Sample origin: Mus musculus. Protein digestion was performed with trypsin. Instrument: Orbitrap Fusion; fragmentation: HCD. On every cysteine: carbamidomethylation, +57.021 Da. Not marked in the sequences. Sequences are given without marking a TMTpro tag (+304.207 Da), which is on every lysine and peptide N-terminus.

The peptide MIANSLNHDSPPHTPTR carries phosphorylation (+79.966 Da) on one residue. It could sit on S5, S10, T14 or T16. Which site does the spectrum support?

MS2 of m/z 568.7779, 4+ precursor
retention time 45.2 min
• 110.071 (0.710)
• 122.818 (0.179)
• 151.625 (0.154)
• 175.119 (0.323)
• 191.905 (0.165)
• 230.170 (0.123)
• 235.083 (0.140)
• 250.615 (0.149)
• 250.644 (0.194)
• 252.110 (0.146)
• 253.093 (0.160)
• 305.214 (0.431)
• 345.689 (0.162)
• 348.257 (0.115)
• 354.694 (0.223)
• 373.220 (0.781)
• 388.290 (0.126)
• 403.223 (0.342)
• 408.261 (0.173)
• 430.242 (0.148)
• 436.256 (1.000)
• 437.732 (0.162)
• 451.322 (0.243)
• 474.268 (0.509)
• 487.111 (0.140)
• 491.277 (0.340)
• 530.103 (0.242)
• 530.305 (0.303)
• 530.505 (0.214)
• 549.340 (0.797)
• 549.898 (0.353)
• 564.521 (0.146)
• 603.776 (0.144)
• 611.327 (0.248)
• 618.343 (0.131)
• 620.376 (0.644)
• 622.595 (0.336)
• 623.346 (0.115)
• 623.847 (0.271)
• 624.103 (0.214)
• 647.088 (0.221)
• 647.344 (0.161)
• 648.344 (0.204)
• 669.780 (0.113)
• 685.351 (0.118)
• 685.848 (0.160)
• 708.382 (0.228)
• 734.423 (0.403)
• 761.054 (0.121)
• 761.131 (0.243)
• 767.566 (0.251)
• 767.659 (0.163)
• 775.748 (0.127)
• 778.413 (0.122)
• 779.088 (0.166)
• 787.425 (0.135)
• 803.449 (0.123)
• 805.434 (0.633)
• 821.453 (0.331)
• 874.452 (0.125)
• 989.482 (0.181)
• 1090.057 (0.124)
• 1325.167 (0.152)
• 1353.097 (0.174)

The answer is S10, corresponding to MIANSLNHDS[Phospho]PPHTPTR. y7++ at 403.223, y4 at 474.268 and y7 at 805.434 can be explained by S10 but not by T14. Putting the modification on S10 matches y11++ at 669.780 and b5 at 821.453; putting it on S5 does not. A modification at S10 accounts for y3 at 373.220, y4 at 474.268 and y7 at 805.434, whereas one at T16 does not.

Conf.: 99%
Annotation:
immonium H	110.071
y1	175.119
int. NH	252.110
int. HD	253.093
whole tag	305.214
y6-H2O++	345.689
y6++	354.694
y3	373.220
y7++	403.223
a1	408.261
b1	436.256
y8-H3PO4++	437.732
y4	474.268
b2	549.340
prec-NH3++++	564.521
y5	611.327
b3	620.376
y11++	669.780
b10-H3PO4++	685.351
b10-H3PO4++ 13C	685.848
y6	708.382
b4	734.423
y7-H2O	787.425
b5-H2O	803.449
y7	805.434
b5	821.453
y8-H3PO4	874.452
y9-H3PO4	989.482